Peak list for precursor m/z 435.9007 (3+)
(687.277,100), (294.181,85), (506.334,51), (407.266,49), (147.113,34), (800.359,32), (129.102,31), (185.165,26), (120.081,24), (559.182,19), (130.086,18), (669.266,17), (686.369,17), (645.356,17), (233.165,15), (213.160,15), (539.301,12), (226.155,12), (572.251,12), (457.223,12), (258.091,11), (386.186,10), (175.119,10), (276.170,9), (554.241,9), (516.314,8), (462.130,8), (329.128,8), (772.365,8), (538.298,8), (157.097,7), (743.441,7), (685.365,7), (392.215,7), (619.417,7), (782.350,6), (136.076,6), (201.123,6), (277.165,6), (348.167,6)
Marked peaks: {"y1 +K": 147.113, "y2 +F": 294.181, "y3 +I": 407.266, "y4 +V": 506.334, "y5 +I": 619.417, "b2 +KP": 226.155, "b3 +C(cam)": 386.186, "b4 +A": 457.223, "b5 +N(deam)": 572.251, "b6 +D": 687.277, "b7 +I": 800.359, "y1-H2O": 129.102, "y1-NH3": 130.086, "y2-H2O": 276.170, "b5-H2O": 554.241, "b6-H2O": 669.266, "b7-H2O": 782.350, "a7": 772.365, "IV-CO internal": 185.165, "IV internal": 213.160, "PC(cam) internal": 258.091, "PC(cam)A internal": 329.128, "C(cam)AN(deam)D internal": 462.130, "PC(cam)AN(deam)D internal": 559.182, "immonium F": 120.081}
Possible sequences:
1. KPC(cam)AN(deam)DIVIFK (almost certain, 99%)
Modified residues: carbamidomethylation on C3 and deamidation on N5; Elemental formula: C59H96N14O17S; Share of listed intensity explained: 82%; Backbone bonds with an ion: 9 of 10; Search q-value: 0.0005; Organism: Pisum sativum; Observed mass: 1304.680 Da; Stretches of unproven order: K1-P2

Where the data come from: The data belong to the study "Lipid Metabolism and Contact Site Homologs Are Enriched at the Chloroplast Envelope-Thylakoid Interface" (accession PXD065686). The sample under study is from Lathyrus oleraceus. Experimental condition: material: chloroplast membrane fraction; extract: sucrose gradient membrane fraction, in-gel tryptic digest. Protein digestion was performed with trypsin. The experiment used Orbitrap Eclipse as its mass spectrometer.